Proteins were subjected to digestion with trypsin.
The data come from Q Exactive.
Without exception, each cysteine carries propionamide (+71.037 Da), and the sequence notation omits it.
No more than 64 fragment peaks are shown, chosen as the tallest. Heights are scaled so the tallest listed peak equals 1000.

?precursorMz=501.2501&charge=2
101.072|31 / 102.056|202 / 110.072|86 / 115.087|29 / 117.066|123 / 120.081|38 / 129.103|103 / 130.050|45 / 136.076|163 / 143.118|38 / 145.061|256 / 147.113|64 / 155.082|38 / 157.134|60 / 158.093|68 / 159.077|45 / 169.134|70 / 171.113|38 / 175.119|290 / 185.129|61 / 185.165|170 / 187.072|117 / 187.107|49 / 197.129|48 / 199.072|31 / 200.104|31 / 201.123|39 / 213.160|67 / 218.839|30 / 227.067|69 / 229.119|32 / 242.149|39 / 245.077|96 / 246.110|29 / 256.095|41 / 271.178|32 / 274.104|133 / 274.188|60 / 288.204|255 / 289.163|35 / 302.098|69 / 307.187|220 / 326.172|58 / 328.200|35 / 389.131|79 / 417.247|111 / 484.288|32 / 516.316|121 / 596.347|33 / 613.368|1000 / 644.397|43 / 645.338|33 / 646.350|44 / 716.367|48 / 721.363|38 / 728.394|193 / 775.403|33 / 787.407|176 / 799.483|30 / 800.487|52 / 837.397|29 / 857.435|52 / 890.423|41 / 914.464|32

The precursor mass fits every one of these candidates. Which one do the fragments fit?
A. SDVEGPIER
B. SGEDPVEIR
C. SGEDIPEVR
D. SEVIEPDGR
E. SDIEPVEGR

B: SGEDPVEIR. Per candidate, the matched b and y ions number 3 for A, 12 for B, 10 for C, 2 for D and 2 for E.

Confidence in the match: 99%
Fragment assignments:
m/z 102.056: Imm-E
m/z 117.066: a2
m/z 145.061: b2
m/z 158.093: y1-NH3
m/z 159.077: internal GE-CO
m/z 169.134: internal PV-CO
m/z 175.119: y1
m/z 187.072: internal GE
m/z 197.129: internal PV
m/z 201.123: internal VE-CO
m/z 227.067: internal ED-H2O
m/z 229.119: internal VE
m/z 245.077: internal ED
m/z 246.110: a3
m/z 256.095: b3-H2O
m/z 271.178: y2-NH3
m/z 274.104: b3
m/z 288.204: y2
m/z 302.098: internal GED
m/z 307.187: y5(2+)
m/z 326.172: internal PVE
m/z 389.131: b4
m/z 417.247: y3
m/z 516.316: y4
m/z 596.347: y5-NH3
m/z 613.368: y5
m/z 728.394: y6
m/z 857.435: y7
m/z 914.464: y8